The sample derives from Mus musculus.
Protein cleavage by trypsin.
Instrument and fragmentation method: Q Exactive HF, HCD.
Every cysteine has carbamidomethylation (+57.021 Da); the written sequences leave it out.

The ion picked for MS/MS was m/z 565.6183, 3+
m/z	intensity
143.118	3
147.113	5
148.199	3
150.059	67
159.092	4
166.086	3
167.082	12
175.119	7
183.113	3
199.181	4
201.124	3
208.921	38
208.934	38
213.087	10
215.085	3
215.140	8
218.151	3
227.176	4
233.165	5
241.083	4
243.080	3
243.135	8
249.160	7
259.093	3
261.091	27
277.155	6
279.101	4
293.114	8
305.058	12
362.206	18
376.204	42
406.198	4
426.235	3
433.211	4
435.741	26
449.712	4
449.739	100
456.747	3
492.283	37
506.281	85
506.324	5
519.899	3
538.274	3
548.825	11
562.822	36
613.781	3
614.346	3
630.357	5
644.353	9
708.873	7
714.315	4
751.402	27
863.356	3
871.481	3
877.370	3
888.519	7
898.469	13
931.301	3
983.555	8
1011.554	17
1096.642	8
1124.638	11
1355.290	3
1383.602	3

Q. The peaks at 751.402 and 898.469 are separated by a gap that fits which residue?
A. The gap comes to 147.067. The residue that fits is phenylalanine (F), residue mass 147.068.

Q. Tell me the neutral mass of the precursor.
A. Applying (m/z − 1.00728) × 3 yields 1693.833 Da.

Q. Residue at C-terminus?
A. M = methionine.

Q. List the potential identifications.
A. {"VNRPFHFIIYEEM": "99%"}

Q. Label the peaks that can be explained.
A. 150.059 (y(1)+), 199.181 (internal-II-CO), 227.176 (internal-II), 241.083 (internal-EE-H2O), 249.160 (internal-IY-CO), 259.093 (internal-EE), 261.091 (y(2)-H2O+), 277.155 (internal-IY), 279.101 (y(2)+), 293.114 (internal-YE), 376.204 (b(6)++), 406.198 (internal-IYE), 449.739 (b(7)++), 506.281 (b(8)++), 562.822 (b(9)++), 614.346 (b(5)+), 644.353 (b(10)++), 708.873 (b(11)++), 751.402 (b(6)+), 898.469 (b(7)+), 983.555 (a(8)+), 1011.554 (b(8)+), 1096.642 (a(9)+), 1124.638 (b(9)+)

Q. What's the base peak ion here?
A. What appears at m/z 449.739 is b(7)++, namely the first 7 residues (VNRPFHF), charge 2+.

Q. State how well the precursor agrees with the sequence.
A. The computed m/z is 565.6168; the error is therefore +2.6 ppm.